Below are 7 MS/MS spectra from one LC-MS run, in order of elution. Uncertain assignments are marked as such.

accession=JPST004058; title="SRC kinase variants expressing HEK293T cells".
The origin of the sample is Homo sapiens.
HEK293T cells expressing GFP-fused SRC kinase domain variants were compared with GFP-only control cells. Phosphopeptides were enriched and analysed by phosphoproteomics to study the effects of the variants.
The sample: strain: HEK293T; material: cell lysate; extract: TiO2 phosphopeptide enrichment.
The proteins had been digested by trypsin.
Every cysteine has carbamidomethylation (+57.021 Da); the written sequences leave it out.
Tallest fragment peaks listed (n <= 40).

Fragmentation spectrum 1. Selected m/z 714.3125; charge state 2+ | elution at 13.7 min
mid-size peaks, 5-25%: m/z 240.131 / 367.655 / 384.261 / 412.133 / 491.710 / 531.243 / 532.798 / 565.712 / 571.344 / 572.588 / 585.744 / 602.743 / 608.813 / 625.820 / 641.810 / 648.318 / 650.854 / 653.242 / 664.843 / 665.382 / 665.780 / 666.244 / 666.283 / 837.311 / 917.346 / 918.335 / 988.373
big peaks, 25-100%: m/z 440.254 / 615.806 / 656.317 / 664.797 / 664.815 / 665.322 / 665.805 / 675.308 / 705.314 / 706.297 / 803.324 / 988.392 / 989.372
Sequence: PAASIAS(ph)GGSNSSNK (prob. 25%) / PAASIASGGSNSS(ph)NK (prob. 15%) / PAASIASGGSNS(ph)SNK (prob. 15%) / PAASIASGGS(ph)NSSNK (prob. 10%)
Fragment annotation for the first candidate: 917.35 -> y9, 988.37 -> y10 +A, 665.78 -> y14++, 240.13 -> b3 +PAA, 440.25 -> b5 +SI, 531.24 -> y5-H2O, 675.31 -> y7-H2O, 585.74 -> y12-H2O++, 665.32 -> prec-H3PO4++, 705.31 -> prec-H2O++, 666.28 -> y14++ iso1

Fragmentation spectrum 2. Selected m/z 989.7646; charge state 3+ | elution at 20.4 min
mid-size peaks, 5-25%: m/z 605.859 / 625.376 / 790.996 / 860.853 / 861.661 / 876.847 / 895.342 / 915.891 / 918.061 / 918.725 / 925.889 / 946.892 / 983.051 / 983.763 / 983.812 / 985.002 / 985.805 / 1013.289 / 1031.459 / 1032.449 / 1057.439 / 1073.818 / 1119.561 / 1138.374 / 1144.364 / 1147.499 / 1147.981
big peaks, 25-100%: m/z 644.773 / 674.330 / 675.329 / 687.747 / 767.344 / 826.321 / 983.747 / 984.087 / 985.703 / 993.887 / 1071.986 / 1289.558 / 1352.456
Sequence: unknown

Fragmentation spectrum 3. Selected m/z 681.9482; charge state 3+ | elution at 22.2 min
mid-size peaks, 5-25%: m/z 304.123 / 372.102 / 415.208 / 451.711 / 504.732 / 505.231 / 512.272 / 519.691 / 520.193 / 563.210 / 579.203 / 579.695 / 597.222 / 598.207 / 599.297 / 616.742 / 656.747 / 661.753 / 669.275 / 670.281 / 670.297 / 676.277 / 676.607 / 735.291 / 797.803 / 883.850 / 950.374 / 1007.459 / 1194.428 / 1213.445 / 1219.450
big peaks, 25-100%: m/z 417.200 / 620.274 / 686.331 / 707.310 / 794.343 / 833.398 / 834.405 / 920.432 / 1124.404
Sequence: GRENYSSY(ph)SSFSSPHMK (prob. 70%) / GRENYSS(ph)YSSFSSPHMK (prob. 20%) / GRENYSSYS(ph)SFSSPHMK (prob. 5%)
Fragment annotation for the first candidate: 415.21 -> y3 +HMK, 512.27 -> y4 +P, 599.30 -> y5 +S, 686.33 -> y6 +S, 833.40 -> y7 +F, 417.20 -> y7++, 920.43 -> y8 +S, 1007.46 -> y9 +S, 669.28 -> y11++ +SY(ph), 620.27 -> b5, 707.31 -> b6 +S, 794.34 -> b7 +S, 1124.40 -> b9 +Y(ph)S, 883.85 -> b15++, 451.71 -> y8-H2O++, 616.74 -> y10-H2O++, 1194.43 -> b10-NH3, 597.22 -> b10-H2O++, 676.28 -> prec-NH3+++, 676.61 -> prec-NH3+++ iso1

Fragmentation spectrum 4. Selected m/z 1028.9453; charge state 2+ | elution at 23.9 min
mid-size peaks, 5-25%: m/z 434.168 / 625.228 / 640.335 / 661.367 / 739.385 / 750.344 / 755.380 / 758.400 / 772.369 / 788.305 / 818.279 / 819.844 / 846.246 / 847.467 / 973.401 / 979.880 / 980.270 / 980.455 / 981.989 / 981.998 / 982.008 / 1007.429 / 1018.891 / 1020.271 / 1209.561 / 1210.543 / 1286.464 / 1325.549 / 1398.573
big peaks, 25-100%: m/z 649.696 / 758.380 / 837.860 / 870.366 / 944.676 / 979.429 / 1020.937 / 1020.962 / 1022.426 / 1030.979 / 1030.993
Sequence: SMSQGAVANANST(ph)PPPYER (prob. 35%) / SMSQGAVANANS(ph)TPPPYER (prob. 25%)
Fragment annotation for the first candidate: 758.38 -> y6, 1325.55 -> y11, 434.17 -> b4

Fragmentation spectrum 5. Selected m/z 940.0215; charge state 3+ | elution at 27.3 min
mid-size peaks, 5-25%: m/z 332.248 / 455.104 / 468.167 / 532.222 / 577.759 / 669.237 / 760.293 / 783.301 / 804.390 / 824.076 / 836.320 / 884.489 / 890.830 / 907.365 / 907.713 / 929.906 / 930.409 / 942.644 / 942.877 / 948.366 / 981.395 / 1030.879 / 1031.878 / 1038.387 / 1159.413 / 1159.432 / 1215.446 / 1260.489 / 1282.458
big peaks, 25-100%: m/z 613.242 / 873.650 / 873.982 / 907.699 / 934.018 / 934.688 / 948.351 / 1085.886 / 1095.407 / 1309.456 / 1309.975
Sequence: SIGDEEEYDTDEIDSSSMS(ph)DDDRK (prob. 20%) / SIGDEEEYDTDEIDSSS(ph)MSDDDRK (prob. 15%) / SIGDEEEYDTDEIDS(ph)SSMSDDDRK (prob. 10%) / SIGDEEEYDTDEIDSS(ph)SMSDDDRK (prob. 10%)
Fragment annotation for the first candidate: 890.83 -> y15++, 948.35 -> y16++ +D, 1309.46 -> y22++, 760.29 -> b7, 1038.39 -> b9 +YD, 1085.89 -> y18-NH3++, 1260.49 -> y22-H3PO4++, 613.24 -> b6-H2O, 907.37 -> prec-H3PO4+++, 934.02 -> prec-H2O+++, 907.70 -> prec-H3PO4+++ iso1

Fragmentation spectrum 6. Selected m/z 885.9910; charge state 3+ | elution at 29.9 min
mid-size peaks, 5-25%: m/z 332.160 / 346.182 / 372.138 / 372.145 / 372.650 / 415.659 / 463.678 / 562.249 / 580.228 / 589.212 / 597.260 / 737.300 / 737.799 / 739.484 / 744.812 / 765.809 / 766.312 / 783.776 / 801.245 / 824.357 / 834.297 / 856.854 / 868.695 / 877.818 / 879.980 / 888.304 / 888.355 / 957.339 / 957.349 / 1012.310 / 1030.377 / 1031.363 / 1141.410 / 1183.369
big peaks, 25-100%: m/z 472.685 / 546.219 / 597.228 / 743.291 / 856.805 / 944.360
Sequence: GFGDGYN(deam)GY(ph)GGGPGGGNFGGSPGY(ph)GGGR (prob. 90%)
Fragment annotation: 346.18 -> y4, 589.21 -> y5 +Y(ph), 743.29 -> y7 +PG, 372.15 -> y7++, 415.66 -> y8++ +S, 944.36 -> y10 +GG, 472.69 -> y10++, 546.22 -> y11++ +F, 737.30 -> y16++, 765.81 -> y17++ +G, 1030.38 -> y22++, 597.23 -> b6, 1012.31 -> b9 +N(deam)GY(ph), 1183.37 -> b12 +GGG, 463.68 -> y10-H2O++, 879.98 -> prec-H2O+++, 737.80 -> y16++ iso1, 766.31 -> y17++ iso1

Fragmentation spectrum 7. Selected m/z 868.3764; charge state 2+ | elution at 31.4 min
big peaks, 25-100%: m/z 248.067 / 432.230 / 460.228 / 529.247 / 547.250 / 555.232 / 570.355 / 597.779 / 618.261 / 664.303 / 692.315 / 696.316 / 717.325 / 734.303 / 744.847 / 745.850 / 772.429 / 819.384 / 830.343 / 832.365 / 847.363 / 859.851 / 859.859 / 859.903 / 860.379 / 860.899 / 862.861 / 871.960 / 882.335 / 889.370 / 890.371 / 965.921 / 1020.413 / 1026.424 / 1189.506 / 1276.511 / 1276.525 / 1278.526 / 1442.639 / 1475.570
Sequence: CSIVSYHGN(deam)VLY(ph)DK (prob. 40%)
Fragment annotation: 618.26 -> y4, 717.33 -> y5 +V, 832.37 -> y6 +N(deam), 889.37 -> y7 +G, 1026.42 -> y8 +H, 1189.51 -> y9 +Y, 1276.53 -> y10 +S, 744.85 -> y12++ +IV, 248.07 -> b2 +CS, 460.23 -> b4 +IV, 547.25 -> b5 +S, 847.36 -> b7 +YH, 529.25 -> b5-H2O, 692.32 -> b6-H2O, 432.23 -> a4, 819.38 -> prec-H3PO4++, 859.86 -> prec-NH3++, 890.37 -> y7 iso1